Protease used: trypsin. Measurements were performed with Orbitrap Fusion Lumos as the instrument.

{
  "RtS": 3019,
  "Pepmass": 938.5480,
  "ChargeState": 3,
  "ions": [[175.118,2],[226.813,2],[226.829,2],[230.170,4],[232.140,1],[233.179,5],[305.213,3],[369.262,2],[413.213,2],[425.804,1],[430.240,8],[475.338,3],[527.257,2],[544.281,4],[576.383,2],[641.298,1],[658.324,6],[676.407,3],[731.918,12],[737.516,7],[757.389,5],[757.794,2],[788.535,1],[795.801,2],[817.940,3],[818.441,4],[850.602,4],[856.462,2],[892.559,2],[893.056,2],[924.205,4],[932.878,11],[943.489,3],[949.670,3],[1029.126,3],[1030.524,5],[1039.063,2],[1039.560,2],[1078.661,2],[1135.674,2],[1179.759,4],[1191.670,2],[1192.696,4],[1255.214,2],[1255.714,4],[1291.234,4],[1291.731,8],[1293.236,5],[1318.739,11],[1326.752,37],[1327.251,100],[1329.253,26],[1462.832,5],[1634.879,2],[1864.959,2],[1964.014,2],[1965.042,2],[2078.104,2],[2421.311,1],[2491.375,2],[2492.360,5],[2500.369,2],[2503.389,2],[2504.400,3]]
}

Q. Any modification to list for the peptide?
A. Yes, this peptide carries a TMTpro tag on the N-terminus, a TMTpro tag on K1 and a TMTpro tag on K8.

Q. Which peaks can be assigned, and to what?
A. 731.918 is y11++ | 932.878 is parent-NH3+++ | 430.240 is y4 | 737.516 is b1 | 658.324 is y6 | 1462.832 is y11 | 757.389 is y7 | 1030.524 is y10 | 850.602 is b2 | 1179.759 is b5 | 544.281 is y5 | 818.441 is y13++ 13C | 1192.696 is b14++ | 949.670 is b3 | 817.940 is y13++ | 475.338 is b3++ | 943.489 is y9 | 305.213 is cleaved tag | 676.407 is b7++ | 1029.126 is b11++ | 1039.560 is y17++ 13C | 1864.959 is y15 | 856.462 is y8 | 893.056 is b8++ 13C | 175.118 is y1 | 413.213 is y4-NH3 | 1634.879 is y13 | 1135.674 is b13++ | 1078.661 is b12++ | 892.559 is b8++ | 1039.063 is y17++ | 1964.014 is y16 | 527.257 is y5-NH3 | 369.262 is b1++ | 232.140 is y2 | 641.298 is y6-NH3 | 425.804 is b2++

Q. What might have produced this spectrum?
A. [TMTpro]-K[TMTpro]IVTEGDK[TMTpro]SSVVNNPTGR, near certain

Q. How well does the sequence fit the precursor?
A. Calculated m/z: 938.5482; error: -0.2 ppm.

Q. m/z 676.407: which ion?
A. Ion: b7++. m/z: 676.407. Corresponds to the first 7 residues (KIVTEGD), charge 2+.